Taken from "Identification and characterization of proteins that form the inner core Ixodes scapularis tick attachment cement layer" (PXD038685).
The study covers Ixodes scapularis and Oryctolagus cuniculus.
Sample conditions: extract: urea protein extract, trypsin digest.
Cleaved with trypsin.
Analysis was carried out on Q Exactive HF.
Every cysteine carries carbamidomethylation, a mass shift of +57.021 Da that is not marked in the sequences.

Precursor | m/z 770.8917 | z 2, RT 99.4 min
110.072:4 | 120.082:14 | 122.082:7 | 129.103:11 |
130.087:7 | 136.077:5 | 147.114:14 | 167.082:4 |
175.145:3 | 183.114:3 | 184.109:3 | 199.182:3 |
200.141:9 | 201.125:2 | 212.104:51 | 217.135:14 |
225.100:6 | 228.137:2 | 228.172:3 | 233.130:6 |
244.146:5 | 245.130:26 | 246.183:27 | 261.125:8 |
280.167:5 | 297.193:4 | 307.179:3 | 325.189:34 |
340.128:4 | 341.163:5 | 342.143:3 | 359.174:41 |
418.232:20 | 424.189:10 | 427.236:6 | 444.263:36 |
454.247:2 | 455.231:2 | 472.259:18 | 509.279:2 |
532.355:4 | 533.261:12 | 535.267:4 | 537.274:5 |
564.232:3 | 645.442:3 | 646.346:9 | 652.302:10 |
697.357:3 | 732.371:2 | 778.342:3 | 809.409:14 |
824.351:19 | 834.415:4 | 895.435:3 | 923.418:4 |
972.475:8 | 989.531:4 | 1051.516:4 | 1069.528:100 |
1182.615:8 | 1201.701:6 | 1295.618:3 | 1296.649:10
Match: FPNLPYYLDGDVK
Assignment confidence: 65%
Alternative assignments: FPNLPYYIDGDVK [35%]
Precursor neutral mass: 1539.769 Da
Matched peaks for the leading candidate: 120.082 F immonium | 129.103 y(1)-H2O | 130.087 y(1)-NH3 | 136.077 Y immonium | 147.114 y(1) | 184.109 PN-CO internal | 200.141 NL-CO internal | 212.104 PN internal | 217.135 a(2) | 228.137 NL internal | 228.172 y(2)-H2O | 233.130 PY-CO internal | 245.130 b(2) | 246.183 y(2) | 261.125 PY internal | 325.189 PNL internal | 341.163 b(3)-H2O | 342.143 b(3)-NH3 | 359.174 b(3) | 418.232 y(4) | 424.189 PYY internal | 444.263 a(4) | 454.247 b(4)-H2O | 455.231 b(4)-NH3 | 472.259 b(4) | 533.261 y(5) | 535.267 y(9)²⁺ | 537.274 LPYY internal | 646.346 y(6) | 652.302 PYYLD internal | 697.357 y(12)²⁺ | 732.371 b(6) | 809.409 y(7) | 895.435 b(7) | 972.475 y(8) | 1051.516 y(9)-H2O | 1069.528 y(9) | 1182.615 y(10) | 1296.649 y(11)